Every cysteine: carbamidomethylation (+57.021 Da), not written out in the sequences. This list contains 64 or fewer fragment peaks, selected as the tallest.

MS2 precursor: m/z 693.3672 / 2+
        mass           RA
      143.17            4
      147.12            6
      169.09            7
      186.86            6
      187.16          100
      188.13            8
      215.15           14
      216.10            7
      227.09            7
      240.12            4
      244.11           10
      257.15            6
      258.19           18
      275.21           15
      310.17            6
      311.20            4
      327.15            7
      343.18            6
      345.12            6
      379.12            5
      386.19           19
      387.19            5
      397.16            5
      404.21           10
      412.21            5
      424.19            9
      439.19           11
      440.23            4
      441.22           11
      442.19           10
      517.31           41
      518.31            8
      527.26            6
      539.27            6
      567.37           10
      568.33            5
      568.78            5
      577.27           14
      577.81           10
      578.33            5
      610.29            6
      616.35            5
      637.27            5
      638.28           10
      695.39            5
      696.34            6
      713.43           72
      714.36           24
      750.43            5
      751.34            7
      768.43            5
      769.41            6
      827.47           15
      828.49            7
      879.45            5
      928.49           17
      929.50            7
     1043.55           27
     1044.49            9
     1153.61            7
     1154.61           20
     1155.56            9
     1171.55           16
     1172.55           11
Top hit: TIQDTNPVLEQK, firm
Calculated mass: 1384.7198 Da
Intensity explained: 70%
Bond coverage: 10 of 11
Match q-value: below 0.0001
Organism: Trichodesmium erythraeum
Neutral mass: 1384.720 Da
Peak identities:
y(1) 147.12
a(2) 187.16
b(2) 215.15
y(2)-H2O 257.15
y(2)-NH3 258.19
y(2) 275.21
b(3) 343.18
y(3)-H2O 386.19
y(3) 404.21
b(4)-NH3 441.22
y(4) 517.31
y(4) isotope 518.31
y(10)-H2O(2+) 577.27
y(5) 616.35
y(6)-H2O 695.39
y(6)-NH3 696.34
y(6) 713.43
y(6) isotope 714.36
y(7) 827.47
y(7) isotope 828.49
y(8) 928.49
y(8) isotope 929.50
y(9) 1043.55
y(9) isotope 1044.49
y(10)-H2O 1153.61
y(10)-NH3 1154.61
y(10)-NH3 isotope 1155.56
y(10) 1171.55
y(10) isotope 1172.55

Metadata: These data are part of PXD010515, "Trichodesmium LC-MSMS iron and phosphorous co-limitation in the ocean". The sample analysed here came from Trichodesmium erythraeum IMS101. Digestion of the proteins employed trypsin. The instrument used was Orbitrap Fusion. MS2 resolution: low (0.5 m/z tolerance).